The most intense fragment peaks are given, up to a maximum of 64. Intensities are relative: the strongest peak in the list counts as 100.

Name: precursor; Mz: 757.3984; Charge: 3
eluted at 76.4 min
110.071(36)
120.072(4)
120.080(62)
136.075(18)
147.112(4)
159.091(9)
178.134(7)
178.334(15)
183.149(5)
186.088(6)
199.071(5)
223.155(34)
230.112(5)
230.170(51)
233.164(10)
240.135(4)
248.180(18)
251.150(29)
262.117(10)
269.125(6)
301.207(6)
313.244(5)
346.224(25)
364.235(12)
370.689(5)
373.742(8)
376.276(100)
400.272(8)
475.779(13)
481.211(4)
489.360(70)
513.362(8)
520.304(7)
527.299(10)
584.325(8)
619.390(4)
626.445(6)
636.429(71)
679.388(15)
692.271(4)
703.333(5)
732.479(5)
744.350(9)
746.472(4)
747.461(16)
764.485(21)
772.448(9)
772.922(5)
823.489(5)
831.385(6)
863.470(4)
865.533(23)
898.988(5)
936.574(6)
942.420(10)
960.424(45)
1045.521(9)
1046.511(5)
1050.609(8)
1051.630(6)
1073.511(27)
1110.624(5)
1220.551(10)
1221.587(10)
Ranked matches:
- HILYGC(+57.02)SELFNATQFIK(+229.16) (0.99)
Modifications: carbamidomethylation on C6 and a TMT 6/10/11-plex tag on K17; Theoretical neutral mass: 2269.1768 Da; Share of listed intensity explained: 75%; Bond coverage: 15 of 16; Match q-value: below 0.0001; From protein: Sec1 family domain-containing protein 1 (SCFD1, Q8WVM8); Position in protein: 618-634; Stretches of unproven order: H1-I2
Peak annotations:
  376.276 y1
  636.429 y3
  489.360 y2
  120.080 imm(F)
  230.170 tag ion
  960.424 b8
  110.071 imm(H)
  223.155 a2
  251.150 b2
  1073.511 b9
  346.224 b3-H2O
  865.533 y5
  764.485 y4
  136.075 imm(Y)
  747.461 y4-NH3
  364.235 b3
  527.299 b4
  262.117 int(FN)
  942.420 b8-H2O
  744.350 b6
  1045.521 a9
  1050.609 y7
  584.325 b5
  831.385 b7
  936.574 y6
  186.088 int(NA)
  703.333 b12^2+
  230.112 int(TQ)
  746.472 y4-H2O

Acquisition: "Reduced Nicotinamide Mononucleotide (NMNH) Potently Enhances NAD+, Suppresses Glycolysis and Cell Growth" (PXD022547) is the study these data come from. Origin (species): Homo sapiens. Conditions of this sample: material: cultured cells. Proteins were cut into peptides with trypsin. Note that the data were acquired on Orbitrap Fusion Lumos with HCD fragmentation.